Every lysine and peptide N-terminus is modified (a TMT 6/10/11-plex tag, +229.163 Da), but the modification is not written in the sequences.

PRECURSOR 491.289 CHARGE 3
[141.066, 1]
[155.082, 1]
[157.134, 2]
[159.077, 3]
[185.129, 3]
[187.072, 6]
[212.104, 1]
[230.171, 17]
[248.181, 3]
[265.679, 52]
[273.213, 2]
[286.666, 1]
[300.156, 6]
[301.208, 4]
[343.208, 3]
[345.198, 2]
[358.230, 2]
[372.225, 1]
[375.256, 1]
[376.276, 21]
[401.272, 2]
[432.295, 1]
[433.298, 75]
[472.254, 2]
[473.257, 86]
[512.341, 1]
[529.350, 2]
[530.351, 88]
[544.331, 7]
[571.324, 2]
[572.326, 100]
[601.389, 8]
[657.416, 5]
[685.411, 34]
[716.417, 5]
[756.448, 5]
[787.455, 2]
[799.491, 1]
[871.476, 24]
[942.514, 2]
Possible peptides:
1. AGDVLADAPGK (very strong)
Molecular formula: C59[13C]8H112N14[15N]2O20; Intensity explained: 96%; Bonds covered: 10 of 10; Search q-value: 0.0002; Observed mass: 1470.845 Da; Order not shown by the fragments: none
Annotated peaks: 376.276 is y1; 433.298 is y2; 530.351 is y3; 265.679 is y3^2; 601.389 is y4; 716.417 is y5; 787.455 is y6; 301.208 is b1; 358.230 is b2; 473.257 is b3; 572.326 is b4; 685.411 is b5; 756.448 is b6; 871.476 is b7; 942.514 is b8; 512.341 is y3-H2O; 273.213 is a1; 544.331 is a4; 657.416 is a5; 155.082 is int PG; 157.134 is int LA-CO; 159.077 is int AD-CO; 185.129 is int LA; 187.072 is int AD; 300.156 is int LAD; 230.171 is tag ion

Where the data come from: This sample is of Drosophila melanogaster origin. Sample conditions: run type: fraction series; strain: w1118; material: thorax (skeletal muscle), male; mixed conditions: age 1 week and 8 weeks; fraction: 11. Proteolytic enzyme: trypsin. These are HCD spectra acquired on Orbitrap Fusion.